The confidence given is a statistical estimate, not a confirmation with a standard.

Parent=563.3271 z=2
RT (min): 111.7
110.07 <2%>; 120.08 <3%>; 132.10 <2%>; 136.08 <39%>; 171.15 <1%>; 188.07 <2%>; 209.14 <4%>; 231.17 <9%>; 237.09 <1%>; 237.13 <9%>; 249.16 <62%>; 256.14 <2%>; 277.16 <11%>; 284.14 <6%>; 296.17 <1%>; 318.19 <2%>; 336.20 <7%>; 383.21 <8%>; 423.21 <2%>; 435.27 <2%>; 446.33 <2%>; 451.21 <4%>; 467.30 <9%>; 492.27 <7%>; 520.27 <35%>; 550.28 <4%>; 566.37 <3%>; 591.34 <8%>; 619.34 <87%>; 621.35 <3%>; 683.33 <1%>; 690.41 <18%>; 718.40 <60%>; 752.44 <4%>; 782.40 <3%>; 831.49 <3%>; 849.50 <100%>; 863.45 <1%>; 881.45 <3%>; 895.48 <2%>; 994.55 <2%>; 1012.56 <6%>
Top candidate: IYPWVHVVI (99%)
Monoisotopic mass: 1124.6383 Da
Bonds covered: 7 of 8
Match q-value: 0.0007
Organism: Homo sapiens
Precursor neutral mass: 1124.640 Da
Residues the ladder does not order: H6-V7
Peaks accounted for: imm(H) 110.07; y1 132.10; imm(Y) 136.08; int VH-CO 209.14; y2 231.17; int VH 237.13; a2 249.16; int PW-CO 256.14; b2 277.16; int PW 284.14; int VHV 336.20; int PWV 383.21; int WVH 423.21; int VHVV 435.27; y4 467.30; int PWVH 520.27; y5 566.37; int PWVHV 619.34; int PWVHVV 718.40; y6 752.44; y7 849.50; b7 895.48; b8 994.55; y8 1012.56

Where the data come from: The sample was sourced from Homo sapiens. Sample conditions: material: primary tumor tissue (colon); clinical group: colorectal adenocarcinoma; extract: HLA class I peptides (W6/32 immunoprecipitation). Protease: none. MS instrument: Orbitrap Ascend.